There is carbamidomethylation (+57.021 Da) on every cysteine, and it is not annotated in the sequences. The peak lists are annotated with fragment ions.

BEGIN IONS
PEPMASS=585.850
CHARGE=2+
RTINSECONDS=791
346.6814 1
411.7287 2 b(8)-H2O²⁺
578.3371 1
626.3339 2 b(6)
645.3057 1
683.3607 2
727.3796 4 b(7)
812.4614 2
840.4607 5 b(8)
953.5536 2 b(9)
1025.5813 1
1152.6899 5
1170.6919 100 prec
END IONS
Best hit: RNGLNATLLAK (weak); else RNGLNATILAK (very weak)
The sequence fits with Ile and with Leu.

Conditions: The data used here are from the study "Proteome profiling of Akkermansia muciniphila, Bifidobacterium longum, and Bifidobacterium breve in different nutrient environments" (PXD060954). The sample under study is from Akkermansia muciniphila ATCC BAA-835. Sample details: strain: ATCC BAA-835; treatment: monoculture; medium: BHI base medium; material: cell pellet; time: 24 h. For digestion, trypsin was used. Instrument | timsTOF Pro.